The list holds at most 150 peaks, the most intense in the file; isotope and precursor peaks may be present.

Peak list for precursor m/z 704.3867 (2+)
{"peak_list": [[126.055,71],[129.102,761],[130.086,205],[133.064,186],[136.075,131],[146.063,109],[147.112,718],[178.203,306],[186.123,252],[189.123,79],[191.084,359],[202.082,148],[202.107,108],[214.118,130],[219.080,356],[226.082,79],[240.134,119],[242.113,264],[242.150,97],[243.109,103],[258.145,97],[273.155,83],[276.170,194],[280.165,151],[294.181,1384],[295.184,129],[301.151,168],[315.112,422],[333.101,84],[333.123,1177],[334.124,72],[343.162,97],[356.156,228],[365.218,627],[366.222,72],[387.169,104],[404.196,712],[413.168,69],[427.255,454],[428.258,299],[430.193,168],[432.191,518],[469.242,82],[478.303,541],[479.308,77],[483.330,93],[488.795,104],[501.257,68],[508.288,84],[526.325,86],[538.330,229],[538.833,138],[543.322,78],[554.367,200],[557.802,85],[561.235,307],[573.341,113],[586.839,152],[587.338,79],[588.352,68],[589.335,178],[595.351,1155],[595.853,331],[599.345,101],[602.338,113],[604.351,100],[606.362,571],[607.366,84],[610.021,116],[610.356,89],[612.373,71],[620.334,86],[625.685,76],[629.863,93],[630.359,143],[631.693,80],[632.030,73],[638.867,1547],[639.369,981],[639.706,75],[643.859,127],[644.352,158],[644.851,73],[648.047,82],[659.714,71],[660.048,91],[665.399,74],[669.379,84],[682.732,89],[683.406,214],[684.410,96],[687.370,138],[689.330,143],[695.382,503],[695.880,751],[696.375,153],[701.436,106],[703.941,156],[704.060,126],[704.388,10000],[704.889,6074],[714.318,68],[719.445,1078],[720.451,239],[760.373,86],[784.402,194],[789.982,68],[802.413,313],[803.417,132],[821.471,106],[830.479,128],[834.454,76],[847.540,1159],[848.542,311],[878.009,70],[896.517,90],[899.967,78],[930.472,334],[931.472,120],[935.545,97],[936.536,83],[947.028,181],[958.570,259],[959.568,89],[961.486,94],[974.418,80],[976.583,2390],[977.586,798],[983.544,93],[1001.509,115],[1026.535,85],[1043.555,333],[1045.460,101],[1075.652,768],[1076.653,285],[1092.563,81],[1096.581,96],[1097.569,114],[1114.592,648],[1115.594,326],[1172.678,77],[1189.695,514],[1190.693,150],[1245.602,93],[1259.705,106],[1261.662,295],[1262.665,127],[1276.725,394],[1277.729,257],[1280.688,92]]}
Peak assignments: 704.388 precursor^2 | 704.889 precursor^2 iso1 | 976.583 y8 | 638.867 y11^2 | 294.181 y2 | 333.123 b3 | 847.540 y7 | 595.351 y10^2 | 719.445 y6 | 639.369 y11^2 iso1 | 977.586 y8 iso1 | 1075.652 y9 | 129.102 y1-18 | 695.880 precursor-17^2 | 147.112 y1 | 404.196 a4 | 1114.592 b10 | 365.218 y3 | 606.362 y5 | 478.303 y4 | 432.191 b4 | 1189.695 y10 | 695.382 precursor-18^2 | 315.112 b3-18 | 1276.725 y11 | 191.084 a2 | 219.080 b2 | 930.472 b8 | 1043.555 b9 | 595.853 y10^2 iso1 | 1115.594 b10 iso1 | 802.413 b7 | 848.542 y7 iso1 | 561.235 b5 | 1261.662 b11 | 1076.653 y9 iso1 | 958.570 y8-18 | 1277.729 y11 iso1 | 186.123 int. NV-28 | 720.451 y6 iso1 | 538.330 y9^2 | 130.086 y1-17 | 784.402 b7-18 | 276.170 y2-18 | 589.335 y5-17 | 301.151 int. SNV | 430.193 int. SNVE | 586.839 y10-17^2 | 1190.693 y10 iso1 | 202.082 int. SN | 689.330 b6 | 630.359 y11-17^2 | 538.833 y9^2 iso1 | 803.417 b7 iso1 | 214.118 int. NV | 295.184 y2 iso1 | 1262.665 b11 iso1 | 931.472 b8 iso1 | 240.134 int. EK-18 | 1097.569 b10-17 | 1259.705 y11-17 | 488.795 y8^2 | 258.145 int. EK | 242.150 int. IQ | 343.162 int. NVE | 1096.581 b10-18 | 629.863 y11-18^2 | 483.330 int. KIQL | 959.568 y8-18 iso1 | 1026.535 b9-17 | 557.802 b10^2 | 607.366 y5 iso1 | 587.338 y10-17^2 iso1 | 1172.678 y10-17 | 479.308 y4 iso1 | 334.124 b3 iso1 | 366.222 y3 iso1
Rank 1: MSNVEKIQLAFK
Certainty: near certain
Modifications: none
Chemical formula: C63H106N16O18S
Monoisotopic mass: 1406.7592 Da
Error: -0.2 ppm
Cleavages seen: 11 of 11
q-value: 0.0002
Neutral mass: 1406.759 Da

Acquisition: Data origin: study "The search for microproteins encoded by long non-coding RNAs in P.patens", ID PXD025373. The sample comes from Physcomitrium patens. Sample details: material: gametophore; extract: endogenous peptides. These are peptides measured without any protease digest. The spectra come from Q Exactive HF, and fragmentation was by HCD.